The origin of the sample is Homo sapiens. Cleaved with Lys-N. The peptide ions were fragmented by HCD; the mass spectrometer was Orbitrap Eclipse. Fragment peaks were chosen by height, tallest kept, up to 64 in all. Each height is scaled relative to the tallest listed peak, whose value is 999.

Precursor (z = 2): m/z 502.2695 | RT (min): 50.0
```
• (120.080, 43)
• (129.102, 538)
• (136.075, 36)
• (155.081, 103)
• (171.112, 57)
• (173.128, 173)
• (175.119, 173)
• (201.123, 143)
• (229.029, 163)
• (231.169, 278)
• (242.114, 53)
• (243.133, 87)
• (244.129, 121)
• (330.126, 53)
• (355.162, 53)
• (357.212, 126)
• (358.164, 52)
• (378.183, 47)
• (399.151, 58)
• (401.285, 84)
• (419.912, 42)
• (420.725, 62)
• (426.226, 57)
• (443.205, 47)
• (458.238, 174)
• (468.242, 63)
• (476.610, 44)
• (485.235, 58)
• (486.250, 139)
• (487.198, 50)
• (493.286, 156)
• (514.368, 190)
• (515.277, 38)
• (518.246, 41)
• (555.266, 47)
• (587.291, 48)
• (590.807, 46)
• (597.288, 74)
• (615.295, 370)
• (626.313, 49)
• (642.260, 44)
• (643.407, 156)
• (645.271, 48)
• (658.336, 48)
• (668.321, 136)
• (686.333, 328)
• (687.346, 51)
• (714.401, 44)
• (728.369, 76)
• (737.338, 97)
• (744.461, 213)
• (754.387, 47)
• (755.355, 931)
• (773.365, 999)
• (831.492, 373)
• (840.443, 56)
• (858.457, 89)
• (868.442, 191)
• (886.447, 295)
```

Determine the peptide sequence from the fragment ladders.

Given a precursor m/z of 502.2695 and a charge of 2+, the neutral mass equals 1002.524 Da.

The b ions, taken from the N-terminus, build up from a proton (1.007):
b2 244.129: +243.122 = tentatively D + K, or R + S, order unknown
b3 357.212: +113.083 = L/I
b4 486.250: +129.038 = E
b5 615.295: +129.045 = E
b6 686.333: +71.038 = A
b7 773.365: +87.032 = S
b8 886.447: +113.082 = L/I
Subtracting water and the last b ion from MH+: 99.07 = V

Result: (243.122 Da)LEEASLV, incomplete where a mass is shown. Each L may be isoleucine.

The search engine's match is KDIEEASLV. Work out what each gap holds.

243.122: KD, 243.122 by calculation
Calculated mass 1002.523 Da; observed 1002.524 Da.

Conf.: very high
Assigned peaks: y2 at 231.17 | b2 at 244.13 | b3 at 357.21 | b4 at 486.25 | b5 at 615.30 | b6 at 686.33 | b7 at 773.37 | b8 at 886.45 | b4-H2O at 468.24 | b5-H2O at 597.29 | b6-H2O at 668.32 | b7-H2O at 755.36 | b7-H2O++ at 378.18 | b8-H2O at 868.44 | a6 at 658.34 | a8 at 858.46 | internal SL-CO at 173.13 | internal SL at 201.12 | internal IE at 243.13 | internal EEA at 330.13 | internal DIEE at 487.20